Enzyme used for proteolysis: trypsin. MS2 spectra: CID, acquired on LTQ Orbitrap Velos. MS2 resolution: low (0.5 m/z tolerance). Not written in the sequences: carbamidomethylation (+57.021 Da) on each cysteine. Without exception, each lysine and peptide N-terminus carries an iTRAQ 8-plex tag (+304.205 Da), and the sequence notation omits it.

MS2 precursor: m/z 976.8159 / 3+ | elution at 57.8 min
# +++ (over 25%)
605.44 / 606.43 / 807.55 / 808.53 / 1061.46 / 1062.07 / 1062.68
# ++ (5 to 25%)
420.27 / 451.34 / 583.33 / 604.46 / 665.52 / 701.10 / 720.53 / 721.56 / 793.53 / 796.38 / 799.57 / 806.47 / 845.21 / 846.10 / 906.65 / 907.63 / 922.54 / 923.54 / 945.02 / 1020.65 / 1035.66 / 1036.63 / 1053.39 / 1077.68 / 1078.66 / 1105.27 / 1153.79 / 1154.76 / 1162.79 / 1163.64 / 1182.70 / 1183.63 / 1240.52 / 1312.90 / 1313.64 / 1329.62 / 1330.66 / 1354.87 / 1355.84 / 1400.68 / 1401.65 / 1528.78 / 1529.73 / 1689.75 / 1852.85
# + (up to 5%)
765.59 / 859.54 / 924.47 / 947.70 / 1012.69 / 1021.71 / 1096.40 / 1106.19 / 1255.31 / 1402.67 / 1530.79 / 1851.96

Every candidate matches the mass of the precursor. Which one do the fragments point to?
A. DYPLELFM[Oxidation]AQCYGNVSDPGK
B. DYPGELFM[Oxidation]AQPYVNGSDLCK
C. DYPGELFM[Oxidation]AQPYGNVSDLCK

The answer is A, DYPLELFM[Oxidation]AQCYGNVSDPGK.

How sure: 0.99
Peaks accounted for: 451.34 y1, 605.44 y3, 720.53 y4, 807.55 y5, 906.65 y6, 1020.65 y7, 1077.68 y8, 1240.52 y9, 947.70 y14(2+), 1255.31 y19(2+), 420.27 b1, 583.33 b2, 793.53 b4, 922.54 b5, 1035.66 b6, 1182.70 b7, 1329.62 b8, 845.21 b11(2+), 1851.96 b12, 1061.46 b15(2+), 1105.27 b16(2+), 1162.79 b17(2+), 1153.79 b17-H2O(2+), 1400.68 y10 or b9, 1528.78 y11 or b10, 606.43 y3 iso1, 721.56 y4 iso1, 808.53 y5 iso1, 907.63 y6 iso1, 923.54 b5 iso1, 1021.71 y7 iso1, 1036.63 b6 iso1, 1078.66 y8 iso1, 1183.63 b7 iso1, 1330.66 b8 iso1, 1852.85 b12 iso1